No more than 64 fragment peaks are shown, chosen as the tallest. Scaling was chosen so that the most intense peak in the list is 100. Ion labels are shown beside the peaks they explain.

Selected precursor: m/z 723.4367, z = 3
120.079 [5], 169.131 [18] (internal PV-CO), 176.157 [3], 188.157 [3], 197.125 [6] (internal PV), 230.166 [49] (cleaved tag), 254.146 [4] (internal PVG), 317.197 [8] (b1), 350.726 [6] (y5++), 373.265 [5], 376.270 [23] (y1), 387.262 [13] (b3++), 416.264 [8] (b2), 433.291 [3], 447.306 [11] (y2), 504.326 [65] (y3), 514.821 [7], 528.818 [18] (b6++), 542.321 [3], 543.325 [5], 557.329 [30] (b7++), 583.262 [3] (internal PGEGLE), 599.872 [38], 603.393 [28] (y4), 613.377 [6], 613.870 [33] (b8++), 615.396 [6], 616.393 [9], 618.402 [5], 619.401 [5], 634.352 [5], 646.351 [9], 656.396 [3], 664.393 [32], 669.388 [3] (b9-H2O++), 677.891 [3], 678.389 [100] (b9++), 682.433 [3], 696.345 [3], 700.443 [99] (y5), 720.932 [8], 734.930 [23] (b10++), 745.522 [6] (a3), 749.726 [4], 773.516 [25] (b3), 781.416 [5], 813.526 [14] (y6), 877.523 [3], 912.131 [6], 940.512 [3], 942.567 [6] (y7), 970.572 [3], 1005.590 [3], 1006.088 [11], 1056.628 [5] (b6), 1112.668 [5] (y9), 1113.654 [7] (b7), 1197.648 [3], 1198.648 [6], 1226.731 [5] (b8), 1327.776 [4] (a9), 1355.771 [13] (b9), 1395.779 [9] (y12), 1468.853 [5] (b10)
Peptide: [TMT6plex]-SVK[TMT6plex]PGEGLELPVGAK[TMT6plex]
Chance of being right: 99%
Also possible: -
Modifications: a TMT 6/10/11-plex tag on the N-terminus, a TMT 6/10/11-plex tag on K3 and a TMT 6/10/11-plex tag on K15 | Mass error: -13.9 ppm | Bond coverage: 12 of 14 | Protein: SH3 and multiple ankyrin repeat domains protein 2 (Shank2, Q80Z38) | Protein's organism: Mus musculus | Residues the ladder does not order: P4-E6

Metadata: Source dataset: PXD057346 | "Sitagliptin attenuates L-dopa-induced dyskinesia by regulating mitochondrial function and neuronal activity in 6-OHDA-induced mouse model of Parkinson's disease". The sample comes from Mus musculus. Recorded for this sample: run type: fraction series; material: striatum; mixed conditions: vehicle + L-dopa and sitagliptin + L-dopa; fraction: fraction 11. The peptides result from digestion with trypsin. Precursors were fragmented using HCD; instrument: Orbitrap Exploris 240.